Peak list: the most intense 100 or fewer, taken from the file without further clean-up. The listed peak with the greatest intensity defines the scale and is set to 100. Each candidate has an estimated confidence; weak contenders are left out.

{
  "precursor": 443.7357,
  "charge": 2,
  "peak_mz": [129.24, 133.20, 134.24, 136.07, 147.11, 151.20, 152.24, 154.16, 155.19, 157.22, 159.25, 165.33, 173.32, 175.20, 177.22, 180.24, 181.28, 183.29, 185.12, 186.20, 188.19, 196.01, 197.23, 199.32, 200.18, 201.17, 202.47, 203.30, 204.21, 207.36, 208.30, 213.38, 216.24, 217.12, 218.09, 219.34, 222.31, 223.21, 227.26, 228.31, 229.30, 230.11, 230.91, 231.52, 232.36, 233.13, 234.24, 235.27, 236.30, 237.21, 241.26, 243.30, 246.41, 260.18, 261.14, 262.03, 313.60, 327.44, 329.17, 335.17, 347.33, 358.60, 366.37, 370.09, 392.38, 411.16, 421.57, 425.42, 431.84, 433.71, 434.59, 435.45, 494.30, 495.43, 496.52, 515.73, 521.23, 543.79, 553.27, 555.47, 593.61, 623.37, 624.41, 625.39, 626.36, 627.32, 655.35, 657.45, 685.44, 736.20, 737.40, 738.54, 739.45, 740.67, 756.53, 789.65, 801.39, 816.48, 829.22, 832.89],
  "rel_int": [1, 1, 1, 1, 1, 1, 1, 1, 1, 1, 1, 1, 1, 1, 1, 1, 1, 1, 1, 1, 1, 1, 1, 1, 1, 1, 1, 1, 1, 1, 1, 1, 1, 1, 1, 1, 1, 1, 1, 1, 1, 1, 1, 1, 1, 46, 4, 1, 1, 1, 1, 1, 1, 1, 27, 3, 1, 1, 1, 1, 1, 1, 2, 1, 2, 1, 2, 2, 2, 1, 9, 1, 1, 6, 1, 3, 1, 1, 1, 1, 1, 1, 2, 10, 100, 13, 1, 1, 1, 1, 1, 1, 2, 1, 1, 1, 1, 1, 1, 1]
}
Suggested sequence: FIMESGAK(+4.03)
Chance of being right: 99%
Also possible: none in contention
Formula: C39H59[2H]4N9O12S; Theoretical neutral mass: 885.4568 Da; Precursor error: +0.1 ppm; Matched intensity: 77%; Organism: Homo sapiens; Measured neutral mass: 885.457 Da; Order taken from the database: E4-K8
Labelled peaks: 233.13 (a2+) | 261.14 (b2+) | 434.59 (p-H2O++) | 495.43 (y5+) | 496.52 (y5+ isotope) | 626.36 (y6+) | 627.32 (y6+ isotope) | 739.45 (y7+)

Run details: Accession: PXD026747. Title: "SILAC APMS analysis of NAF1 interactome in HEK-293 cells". The specimen is from Homo sapiens. Recorded for this sample: strain: Flp-In T-REx 293; material: cells; time: 3 h induction. Cleaved with trypsin. Instrument used: LTQ Orbitrap Elite. Fragment m/z values are accurate only to about 0.5.